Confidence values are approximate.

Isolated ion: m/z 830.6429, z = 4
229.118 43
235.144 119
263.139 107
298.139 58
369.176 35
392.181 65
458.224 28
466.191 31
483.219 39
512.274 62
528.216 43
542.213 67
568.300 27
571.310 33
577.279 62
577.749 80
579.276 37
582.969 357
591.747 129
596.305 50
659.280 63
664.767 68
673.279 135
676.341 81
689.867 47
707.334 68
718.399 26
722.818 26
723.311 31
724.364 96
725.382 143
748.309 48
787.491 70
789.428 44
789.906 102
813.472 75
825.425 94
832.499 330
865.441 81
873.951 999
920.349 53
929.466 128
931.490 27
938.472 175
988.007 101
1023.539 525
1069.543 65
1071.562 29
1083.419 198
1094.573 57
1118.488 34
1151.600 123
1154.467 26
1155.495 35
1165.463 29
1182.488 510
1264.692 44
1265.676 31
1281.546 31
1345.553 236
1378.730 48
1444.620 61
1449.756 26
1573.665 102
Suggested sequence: NSM(ox)YHVGDYVYVEPAEANLQPHIVC(cam)IER - 99%
Molecular formula: C146H219N39O46S2 | Monoisotopic mass: 3318.5438 Da | Organism: Homo sapiens
Ions assigned:
ion	m/z
y15²⁺	873.951
y8	1023.539
b10	1182.488
y15³⁺	582.969
b11	1345.553
b9	1083.419
y16²⁺	938.472
y12²⁺	725.382
b11²⁺	673.279
b10²⁺	591.747
y16-H2O²⁺	929.466
y9	1151.600
int. YV-CO	235.144
int. YV	263.139
y13²⁺	789.906
b13	1573.665
y17²⁺	988.007
y14²⁺	825.425
y5	676.341
y15-NH3²⁺	865.441
b11-NH3²⁺	664.767
b9²⁺	542.213
int. YVE	392.181
y18²⁺	1069.543
y4	577.279
y8²⁺	512.274
b12	1444.620
int. EPA	298.139
b8	920.349
int. PAEANL	596.305
y11	1378.730
b6	748.309
y11²⁺	689.867
y6	789.428
y10	1264.692
int. VE	229.118
int. PAEAN	483.219
int. PAEA	369.176
b10-CH4SO	1118.488
b11-CH4SO	1281.546
b10-NH3	1165.463
b12²⁺	722.818
y12	1449.756

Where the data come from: The biological source of the sample is Homo sapiens. Recorded for this sample: strain: U2OS; treatment: hydroxyurea; time: 24 h; extract: His10-SUMO-2 conjugate purification (denaturing). Digestion was done with trypsin. Ion dissociation was performed by HCD.